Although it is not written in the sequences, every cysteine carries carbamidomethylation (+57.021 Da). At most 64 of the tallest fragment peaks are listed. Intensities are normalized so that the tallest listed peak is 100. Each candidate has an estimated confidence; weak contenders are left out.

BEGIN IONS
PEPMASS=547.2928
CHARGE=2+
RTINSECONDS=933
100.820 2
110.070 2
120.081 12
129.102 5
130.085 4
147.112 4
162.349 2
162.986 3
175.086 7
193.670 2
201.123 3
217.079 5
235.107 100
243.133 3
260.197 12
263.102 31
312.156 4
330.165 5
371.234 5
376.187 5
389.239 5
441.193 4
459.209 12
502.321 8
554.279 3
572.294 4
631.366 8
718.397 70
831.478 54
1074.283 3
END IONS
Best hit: DFLSELELK
How sure: confident, 99%
Alternatives: none in contention
Calculated monoisotopic mass: 1092.5703 Da
Mass error: +0.7 ppm
Explained intensity: 92%
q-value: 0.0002
Residues the ladder does not order: D1-F2
Peak labels: 147.11 (y1), 260.20 (y2), 389.24 (y3), 502.32 (y4), 631.37 (y5), 718.40 (y6), 831.48 (y7), 263.10 (b2), 376.19 (b3), 129.10 (y1-H2O), 130.09 (y1-NH3), 371.23 (y3-H2O), 235.11 (a2), 201.12 (internal-LS), 217.08 (internal-SE), 243.13 (internal-EL), 312.16 (internal-LSE-H2O), 330.17 (internal-LSE), 459.21 (internal-SELE), 120.08 (imm. F)

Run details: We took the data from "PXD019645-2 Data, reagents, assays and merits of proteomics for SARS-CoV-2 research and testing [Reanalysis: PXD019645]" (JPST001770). The study provides deep-scale proteomes of cell lines used in SARS-CoV-2 research (Calu-3, Caco-2, ACE2-transfected A549 and Vero E6) and follows proteome changes in Vero E6 cells on viral infection. It also builds spectral libraries for DIA and PRM assays of SARS-CoV-2 proteins. The digest was prepared with trypsin. Spectrometer: Orbitrap Fusion Lumos.